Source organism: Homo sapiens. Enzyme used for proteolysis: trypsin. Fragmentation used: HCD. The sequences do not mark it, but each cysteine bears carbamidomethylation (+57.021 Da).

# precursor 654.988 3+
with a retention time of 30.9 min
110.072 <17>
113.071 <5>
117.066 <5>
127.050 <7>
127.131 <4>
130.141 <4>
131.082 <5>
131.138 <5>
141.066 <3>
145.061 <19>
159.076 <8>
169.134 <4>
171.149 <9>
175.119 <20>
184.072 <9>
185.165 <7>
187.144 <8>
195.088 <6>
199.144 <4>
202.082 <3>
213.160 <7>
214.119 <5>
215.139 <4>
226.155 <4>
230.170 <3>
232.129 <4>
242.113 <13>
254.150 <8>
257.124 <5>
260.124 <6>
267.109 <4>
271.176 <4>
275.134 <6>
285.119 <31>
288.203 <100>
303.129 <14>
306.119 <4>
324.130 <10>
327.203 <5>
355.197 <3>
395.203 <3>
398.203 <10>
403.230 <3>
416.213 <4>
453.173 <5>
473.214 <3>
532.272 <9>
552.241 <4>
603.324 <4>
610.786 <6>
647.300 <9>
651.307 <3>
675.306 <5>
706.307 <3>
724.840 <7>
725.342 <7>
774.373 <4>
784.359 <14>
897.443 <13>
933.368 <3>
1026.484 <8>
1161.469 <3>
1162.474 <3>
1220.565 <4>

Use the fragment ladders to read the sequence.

Precursor at m/z 654.988 and 3+, hence neutral mass 1961.942 Da.

y series (read from the C-terminus; start 19.018, water plus a proton):
y1 175.119: +156.101 = R
y2 288.203: +113.084 = L/I
y3 403.230: +115.027 = D
y4 532.272: +129.042 = E
y5 647.300: +115.028 = D
y6 784.359: +137.059 = H
y7 897.443: +113.084 = L/I
y8 1026.484: +129.041 = E
y10 1220.565: +194.081 = perhaps G + H (order unknown)
Last y ion to MH+: 742.38 = a gap, left open

Series: b; read from: N-terminus; start: a proton (1.007):
b? 145.061: +144.054 = perhaps G + S (order unknown)
b? 202.082: +57.021 = G
b? 303.129: +101.047 = T
b? 416.213: +113.084 = L/I

Across the two ladders, b 416.213 to the complement of y 1220.565: 327.18 = a gap, left open

From these steps alone: [144.054]GTL[327.18][194.081]ELHDEDLR. I and L are not distinguished.

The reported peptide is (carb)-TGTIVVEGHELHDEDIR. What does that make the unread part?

- (carb)-T: calculated 144.053, observed 144.054
- VVE: calculated 327.179, observed 327.18
- GH: calculated 194.080, observed 194.081
Calculated mass 1961.944 Da; observed 1961.942 Da.

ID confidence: 99%
Peak identities: 175.119 -> y1, 288.203 -> y2, 403.230 -> y3, 532.272 -> y4, 647.300 -> y5, 784.359 -> y6, 897.443 -> y7, 1026.484 -> y8, 1220.565 -> y10, 610.786 -> y10++, 675.306 -> y11++, 724.840 -> y12++, 774.373 -> y13++, 145.061 -> b1, 202.082 -> b2, 303.129 -> b3, 416.213 -> b4, 271.176 -> y2-NH3, 184.072 -> b2-H2O, 285.119 -> b3-H2O, 398.203 -> b4-H2O, 117.066 -> a1, 275.134 -> a3, 131.082 -> int GT-CO, 141.066 -> int GT-H2O, 159.076 -> int GT, 171.149 -> int VV-CO, 185.165 -> int IV-CO, 187.144 -> int TI-CO, 195.088 -> int GH, 199.144 -> int VV, 213.160 -> int IV, 215.139 -> int TI, 267.109 -> int HE, 306.119 -> int EGH-H2O, 324.130 -> int EGH, 453.173 -> int EGHE, 110.072 -> H immonium, 725.342 -> y12++ 13C